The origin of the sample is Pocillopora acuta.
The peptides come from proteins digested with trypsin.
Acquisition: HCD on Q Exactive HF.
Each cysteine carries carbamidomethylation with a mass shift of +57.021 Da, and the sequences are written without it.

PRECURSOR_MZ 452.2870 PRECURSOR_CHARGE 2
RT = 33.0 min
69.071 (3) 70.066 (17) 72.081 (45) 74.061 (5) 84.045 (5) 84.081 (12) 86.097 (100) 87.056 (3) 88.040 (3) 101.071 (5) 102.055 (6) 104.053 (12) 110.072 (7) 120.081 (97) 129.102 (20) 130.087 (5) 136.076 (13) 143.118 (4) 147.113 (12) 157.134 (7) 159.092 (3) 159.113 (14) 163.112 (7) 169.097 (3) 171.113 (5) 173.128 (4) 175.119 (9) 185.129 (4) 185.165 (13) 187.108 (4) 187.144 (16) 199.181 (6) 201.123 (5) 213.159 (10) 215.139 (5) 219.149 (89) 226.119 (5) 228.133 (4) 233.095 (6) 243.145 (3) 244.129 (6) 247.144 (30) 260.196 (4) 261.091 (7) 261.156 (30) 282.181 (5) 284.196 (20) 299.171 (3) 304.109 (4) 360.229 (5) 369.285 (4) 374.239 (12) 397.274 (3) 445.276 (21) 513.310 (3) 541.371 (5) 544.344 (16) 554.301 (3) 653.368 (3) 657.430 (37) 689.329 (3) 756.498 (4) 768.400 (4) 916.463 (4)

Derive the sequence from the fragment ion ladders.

The uncharged mass of the precursor at m/z 452.2870 (2+) is 902.559 Da.

The y series goes from the C-terminus, and its starting value is water plus a proton (19.018):
y1 147.113: +128.095 = K
y2 261.156: +114.043 = N
y3 374.239: +113.083 = L/I
y4 445.276: +71.037 = A
y5 544.344: +99.068 = V
y6 657.430: +113.086 = L/I
y7 756.498: +99.068 = V
Whole peptide (MH+) minus the last y ion: 147.07 = F

b ladder, read from the N-terminal end, beginning with a proton (1.007):
b2 247.144: +246.137 = a gap consistent with F + V
b3 360.229: +113.085 = L/I

Peptide: FVLVAINK | calculated mass: 902.559 Da. Note that the steps do not separate L from I.

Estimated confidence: almost certain
Peak identities: y(1) = 147.113, y(2) = 261.156, y(3) = 374.239, y(4) = 445.276, y(5) = 544.344, y(6) = 657.430, y(7) = 756.498, b(2) = 247.144, b(3) = 360.229, y(1)-H2O = 129.102, y(1)-NH3 = 130.087, y(2)-H2O = 243.145, y(2)-NH3 = 244.129, a(2) = 219.149, VA-CO internal = 143.118, AI-CO internal = 157.134, VA internal = 171.113, AI internal = 185.129, VL-CO internal = 185.165, VL internal = 213.159, IN internal = 228.133, LVA internal = 284.196, AIN internal = 299.171, immonium V = 72.081, immonium K-NH3 = 84.081, immonium L/I = 86.097, immonium N = 87.056, immonium F = 120.081